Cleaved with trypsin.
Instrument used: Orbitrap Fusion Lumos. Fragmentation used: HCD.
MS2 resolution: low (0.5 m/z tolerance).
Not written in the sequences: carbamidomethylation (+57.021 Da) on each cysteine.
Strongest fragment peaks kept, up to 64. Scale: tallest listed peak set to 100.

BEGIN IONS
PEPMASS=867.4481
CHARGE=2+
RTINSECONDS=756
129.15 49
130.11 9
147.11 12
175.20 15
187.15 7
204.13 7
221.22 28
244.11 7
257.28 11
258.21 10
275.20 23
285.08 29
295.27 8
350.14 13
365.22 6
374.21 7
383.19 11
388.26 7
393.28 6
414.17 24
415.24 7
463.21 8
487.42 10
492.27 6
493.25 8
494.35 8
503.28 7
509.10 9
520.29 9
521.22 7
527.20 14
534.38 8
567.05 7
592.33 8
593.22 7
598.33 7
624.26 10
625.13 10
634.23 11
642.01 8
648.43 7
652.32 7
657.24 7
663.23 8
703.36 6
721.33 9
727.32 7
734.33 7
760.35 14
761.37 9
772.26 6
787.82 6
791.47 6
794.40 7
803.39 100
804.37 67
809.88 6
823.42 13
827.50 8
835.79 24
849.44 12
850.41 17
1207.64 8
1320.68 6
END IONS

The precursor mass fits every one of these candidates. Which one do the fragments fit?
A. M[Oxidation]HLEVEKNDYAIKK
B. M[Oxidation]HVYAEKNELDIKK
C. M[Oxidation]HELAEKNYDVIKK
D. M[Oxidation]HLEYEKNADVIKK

C: M[Oxidation]HELAEKNYDVIKK. Matched b and y ions stand at 7 for A, 7 for B, 14 for C and 11 for D.

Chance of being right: 0.99
Assigned peaks:
y1-H2O+	129.15
y1+	147.11
y2-H2O+ or a2+	257.28
y2+	275.20
b2+	285.08
y3+	388.26
b3+	414.17
b3+ isotope	415.24
y4+	487.42
b4-H2O+	509.10
b4+	527.20
b5+	598.33
b10++	624.26
b6+	727.32
y10+	1207.64
y11+	1320.68